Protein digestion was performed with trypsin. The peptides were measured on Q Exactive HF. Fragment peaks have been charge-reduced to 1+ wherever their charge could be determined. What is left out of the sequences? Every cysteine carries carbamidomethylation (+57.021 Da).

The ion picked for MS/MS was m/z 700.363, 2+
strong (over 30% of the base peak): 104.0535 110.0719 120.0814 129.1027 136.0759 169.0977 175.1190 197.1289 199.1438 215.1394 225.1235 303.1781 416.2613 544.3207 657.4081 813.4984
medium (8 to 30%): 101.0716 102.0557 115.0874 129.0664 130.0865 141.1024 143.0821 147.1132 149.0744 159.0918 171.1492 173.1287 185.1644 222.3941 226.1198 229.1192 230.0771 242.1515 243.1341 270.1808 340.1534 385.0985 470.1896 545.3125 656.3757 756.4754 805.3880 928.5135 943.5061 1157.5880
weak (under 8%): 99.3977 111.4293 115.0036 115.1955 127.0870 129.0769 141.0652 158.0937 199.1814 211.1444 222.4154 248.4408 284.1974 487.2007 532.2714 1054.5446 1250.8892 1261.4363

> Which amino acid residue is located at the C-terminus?
It is arginine (R).

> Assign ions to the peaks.
175.1190  y1
303.1781  y2
416.2613  y3
544.3207  y4
657.4081  y5
756.4754  y6
813.4984  y7
928.5135  y8
1157.5880  y10
243.1341  b2
158.0937  y1-NH3
225.1235  b2-H2O
340.1534  b3-H2O
102.0557  a1
215.1394  a2
229.1192  internal-LD
230.0771  internal-DN
242.1515  internal-LQ
270.1808  internal-GVL
101.0716  imm. Q

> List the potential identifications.
ELDNDGVLQLQR 0.99

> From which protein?
PX domain-containing protein (SMACR_06654, A0A8S8ZP50), residues 310 to 321.